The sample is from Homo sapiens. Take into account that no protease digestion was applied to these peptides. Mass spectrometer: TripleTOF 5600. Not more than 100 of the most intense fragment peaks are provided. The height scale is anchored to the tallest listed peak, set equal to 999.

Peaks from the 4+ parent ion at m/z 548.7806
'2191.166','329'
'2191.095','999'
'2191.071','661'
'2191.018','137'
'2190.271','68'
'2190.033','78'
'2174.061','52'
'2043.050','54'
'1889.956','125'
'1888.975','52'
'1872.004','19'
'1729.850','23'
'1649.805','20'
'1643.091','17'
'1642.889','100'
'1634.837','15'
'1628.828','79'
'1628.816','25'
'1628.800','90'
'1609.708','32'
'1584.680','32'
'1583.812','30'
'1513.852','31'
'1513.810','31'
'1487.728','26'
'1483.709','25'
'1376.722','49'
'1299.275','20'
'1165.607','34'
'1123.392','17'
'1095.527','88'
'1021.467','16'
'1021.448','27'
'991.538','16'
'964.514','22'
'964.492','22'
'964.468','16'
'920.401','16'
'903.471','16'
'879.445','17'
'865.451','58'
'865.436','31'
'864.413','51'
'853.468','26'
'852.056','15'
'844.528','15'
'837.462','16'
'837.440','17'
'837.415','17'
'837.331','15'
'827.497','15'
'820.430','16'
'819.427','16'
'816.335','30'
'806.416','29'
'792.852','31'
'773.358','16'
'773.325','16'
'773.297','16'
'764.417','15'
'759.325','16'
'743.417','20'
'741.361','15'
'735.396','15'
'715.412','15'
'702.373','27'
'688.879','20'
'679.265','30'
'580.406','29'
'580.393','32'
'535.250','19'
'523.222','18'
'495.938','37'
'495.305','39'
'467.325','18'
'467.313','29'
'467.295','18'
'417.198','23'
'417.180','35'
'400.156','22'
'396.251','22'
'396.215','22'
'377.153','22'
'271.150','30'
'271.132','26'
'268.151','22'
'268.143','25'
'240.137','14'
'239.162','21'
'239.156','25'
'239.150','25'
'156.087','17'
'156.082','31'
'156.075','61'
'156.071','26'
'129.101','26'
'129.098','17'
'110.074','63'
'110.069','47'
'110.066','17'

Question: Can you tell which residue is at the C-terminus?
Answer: Histidine, symbol H.

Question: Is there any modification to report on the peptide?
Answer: Yes, namely cyclisation to pyroglutamate on the N-terminus.

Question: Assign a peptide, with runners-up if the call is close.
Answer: [-17.0265]-QRKVITFNRYSHDFNFH
Confidence in the match: 99%

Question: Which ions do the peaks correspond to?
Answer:
imm H: 110.069
y1: 156.075
b4-H2O++: 239.150
a2: 240.137
b2: 268.143
b3: 396.251
y3-NH3: 400.156
y3: 417.180
a4: 467.313
b4: 495.305
y5: 679.265
b11++: 688.879
y12++: 792.852
b13-NH3++: 806.416
y6: 816.335
b14-H2O++: 879.445
b11: 1376.722
y11: 1483.709
b12: 1513.810
y12: 1584.680
b13: 1628.828
b15-H2O: 1872.004
b15: 1889.956

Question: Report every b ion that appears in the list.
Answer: b2, b3, b4, b11, b12, b13 and b15.

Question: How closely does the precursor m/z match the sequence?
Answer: The deviation from the calculated m/z of 548.7751 is +10.1 ppm.

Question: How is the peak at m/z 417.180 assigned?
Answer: The signal at m/z 417.180 is annotated y3: the last 3 residues (NFH), charge 1+.